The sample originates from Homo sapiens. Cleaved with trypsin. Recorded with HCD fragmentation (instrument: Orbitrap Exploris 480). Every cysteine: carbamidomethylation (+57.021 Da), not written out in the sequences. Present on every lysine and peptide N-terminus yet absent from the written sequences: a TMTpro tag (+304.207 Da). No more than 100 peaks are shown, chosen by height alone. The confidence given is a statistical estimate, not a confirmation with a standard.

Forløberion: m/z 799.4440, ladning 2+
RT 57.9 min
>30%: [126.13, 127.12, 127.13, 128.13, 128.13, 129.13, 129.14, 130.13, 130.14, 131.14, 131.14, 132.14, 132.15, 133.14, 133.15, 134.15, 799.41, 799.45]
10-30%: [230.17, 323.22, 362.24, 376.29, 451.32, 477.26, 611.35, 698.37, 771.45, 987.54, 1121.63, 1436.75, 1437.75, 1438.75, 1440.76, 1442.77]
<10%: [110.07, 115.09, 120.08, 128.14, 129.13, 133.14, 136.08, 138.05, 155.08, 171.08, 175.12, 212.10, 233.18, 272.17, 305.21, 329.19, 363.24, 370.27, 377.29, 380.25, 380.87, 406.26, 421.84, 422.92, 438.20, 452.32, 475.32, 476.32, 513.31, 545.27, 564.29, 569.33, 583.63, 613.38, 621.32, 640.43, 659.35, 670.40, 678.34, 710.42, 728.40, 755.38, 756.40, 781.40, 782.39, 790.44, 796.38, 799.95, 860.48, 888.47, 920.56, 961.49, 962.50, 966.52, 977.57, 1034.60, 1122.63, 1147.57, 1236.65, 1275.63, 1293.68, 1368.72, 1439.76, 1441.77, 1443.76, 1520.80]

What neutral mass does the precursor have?
1596.873 Da, i.e. (m/z − 1.00728) × 2.

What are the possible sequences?
GDSGGPLVCK
Probability: 0.99

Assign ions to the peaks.
126.13 = tag reporter, 127.12 = tag reporter, 127.13 = tag reporter, 128.13 = tag reporter, 128.13 = tag reporter, 128.14 = tag reporter, 129.13 = tag reporter, 129.13 = tag reporter, 129.14 = tag reporter, 130.13 = tag reporter, 130.14 = tag reporter, 131.14 = tag reporter, 131.14 = tag reporter, 132.14 = tag reporter, 132.15 = tag reporter, 133.14 = tag reporter, 133.14 = tag reporter, 133.15 = tag reporter, 134.15 = tag reporter, 212.10 = int. GGP, 305.21 = whole tag, 362.24 = b1, 363.24 = b1 iso1, 451.32 = y1, 452.32 = y1 iso1, 477.26 = b2, 564.29 = b3, 611.35 = y2, 621.32 = b4, 678.34 = b5, 710.42 = y3, 790.44 = precursor-H2O 2+, 799.45 = precursor 2+, 799.95 = precursor 2+ iso1, 860.48 = a7, 888.47 = b7, 920.56 = y5, 977.57 = y6, 987.54 = b8, 1034.60 = y7, 1121.63 = y8, 1122.63 = y8 iso1, 1147.57 = b9, 1236.65 = y9

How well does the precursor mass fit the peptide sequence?
Using the theoretical m/z of 799.4468, one obtains an error of -3.5 ppm.

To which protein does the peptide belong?
Granzyme H (GZMH, P20718), residues 200 to 209; the same sequence is also encoded elsewhere (other genes: 6).

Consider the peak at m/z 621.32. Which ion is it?
m/z 621.32, ion b4, the first 4 residues (GDSG), charge 1+.